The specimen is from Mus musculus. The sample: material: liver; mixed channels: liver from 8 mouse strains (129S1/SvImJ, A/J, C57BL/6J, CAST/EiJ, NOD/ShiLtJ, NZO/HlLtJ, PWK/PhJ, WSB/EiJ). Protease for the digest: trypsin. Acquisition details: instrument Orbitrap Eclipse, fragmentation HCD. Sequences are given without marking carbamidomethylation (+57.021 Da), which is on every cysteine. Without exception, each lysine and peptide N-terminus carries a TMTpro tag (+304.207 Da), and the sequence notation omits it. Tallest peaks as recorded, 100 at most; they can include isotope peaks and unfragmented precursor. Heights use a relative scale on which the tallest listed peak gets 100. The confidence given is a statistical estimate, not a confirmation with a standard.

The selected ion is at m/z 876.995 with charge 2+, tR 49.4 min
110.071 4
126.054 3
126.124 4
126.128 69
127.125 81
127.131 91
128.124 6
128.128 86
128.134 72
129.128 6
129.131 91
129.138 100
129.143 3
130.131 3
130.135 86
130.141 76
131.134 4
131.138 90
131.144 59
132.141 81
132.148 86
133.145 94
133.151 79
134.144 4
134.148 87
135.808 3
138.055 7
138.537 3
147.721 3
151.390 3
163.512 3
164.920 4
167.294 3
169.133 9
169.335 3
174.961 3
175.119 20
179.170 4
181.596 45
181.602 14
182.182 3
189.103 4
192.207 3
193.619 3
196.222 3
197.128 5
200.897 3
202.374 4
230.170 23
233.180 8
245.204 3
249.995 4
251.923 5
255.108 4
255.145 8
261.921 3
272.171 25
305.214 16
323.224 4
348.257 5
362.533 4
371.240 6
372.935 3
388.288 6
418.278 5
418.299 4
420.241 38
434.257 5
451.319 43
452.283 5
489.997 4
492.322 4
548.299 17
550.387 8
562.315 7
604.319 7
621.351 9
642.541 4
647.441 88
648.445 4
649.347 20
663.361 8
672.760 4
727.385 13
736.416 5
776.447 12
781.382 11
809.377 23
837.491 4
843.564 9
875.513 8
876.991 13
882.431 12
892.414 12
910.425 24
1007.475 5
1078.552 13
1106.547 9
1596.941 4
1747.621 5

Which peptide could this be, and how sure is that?
DQTCTPVPVK (confidence 0.99)

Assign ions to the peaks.
451.319 -> y(1), 550.387 -> y(2), 647.441 -> y(3), 843.564 -> y(5), 420.241 -> b(1), 548.299 -> b(2), 649.347 -> b(3), 809.377 -> b(4), 910.425 -> b(5), 1007.475 -> b(6), 1106.547 -> b(7), 892.414 -> b(5)-H2O, 621.351 -> a(3), 781.382 -> a(4), 882.431 -> a(5), 1078.552 -> a(7), 876.991 -> p^2+, 169.133 -> internal PV-CO, 197.128 -> internal PV, 305.214 -> cleaved tag, 126.124 -> reporter ion, 126.128 -> reporter ion, 127.125 -> reporter ion, 127.131 -> reporter ion, 128.124 -> reporter ion, 128.128 -> reporter ion, 128.134 -> reporter ion, 129.128 -> reporter ion, 129.131 -> reporter ion, 129.138 -> reporter ion, 129.143 -> reporter ion, 130.131 -> reporter ion, 130.135 -> reporter ion, 130.141 -> reporter ion, 131.134 -> reporter ion, 131.138 -> reporter ion, 131.144 -> reporter ion, 132.141 -> reporter ion, 132.148 -> reporter ion, 133.145 -> reporter ion, 133.151 -> reporter ion, 134.144 -> reporter ion, 134.148 -> reporter ion, 648.445 -> y(3) M+1